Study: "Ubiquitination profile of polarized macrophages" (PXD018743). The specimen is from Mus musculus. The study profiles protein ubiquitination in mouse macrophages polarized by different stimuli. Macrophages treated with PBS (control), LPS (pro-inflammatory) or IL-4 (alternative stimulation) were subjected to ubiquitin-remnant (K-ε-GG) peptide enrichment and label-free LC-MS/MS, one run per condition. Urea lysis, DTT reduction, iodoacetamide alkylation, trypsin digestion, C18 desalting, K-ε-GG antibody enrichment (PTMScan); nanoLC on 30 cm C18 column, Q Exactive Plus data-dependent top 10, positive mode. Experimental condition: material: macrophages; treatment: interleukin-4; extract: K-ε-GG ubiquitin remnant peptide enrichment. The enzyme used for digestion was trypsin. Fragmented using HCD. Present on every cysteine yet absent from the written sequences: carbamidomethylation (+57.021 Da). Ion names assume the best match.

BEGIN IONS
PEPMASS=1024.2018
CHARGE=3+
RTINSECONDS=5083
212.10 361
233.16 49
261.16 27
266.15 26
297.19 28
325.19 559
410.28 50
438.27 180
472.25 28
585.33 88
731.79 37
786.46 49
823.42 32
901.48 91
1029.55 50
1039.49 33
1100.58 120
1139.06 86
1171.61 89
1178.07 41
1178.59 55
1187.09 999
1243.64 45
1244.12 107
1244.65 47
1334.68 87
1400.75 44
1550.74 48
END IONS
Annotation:
ion	m/z
y_5+	786.46
y_6+ +D	901.48
y_7+ +Q	1029.55
y_8+ +A	1100.58
y_9+ +A	1171.61
y_10+ +Y	1334.68
y_12+ +SE	1550.74
y_20++	1187.09
y_21++ +L	1243.64
b_2+ +FI	261.16
b_4+ +PN	472.25
b_5+ +I	585.33
y_13-H2O++	823.42
y_20-H2O++	1178.07
y_20-NH3++	1178.59
a_2+	233.16
internal PN	212.10
internal PPA	266.15
internal IPN	325.19
internal IPNI	438.27
Best candidate: FIPNILPPAVESELSEYAAQDQK[+114.0429]LQR (fairly confident)
Modified residues: a diglycine remnant of ubiquitin on K23 | Precursor mass error: +2.1 ppm | Share of listed intensity explained: 88% | Source protein: CDK2-associated and cullin domain-containing protein 1 (Cacul1, Q8R0X2) | Measured neutral mass: 3069.584 Da | Order not shown by the fragments: F1-I2, P3-N4, P7-L14, S15-E16, Q22-R26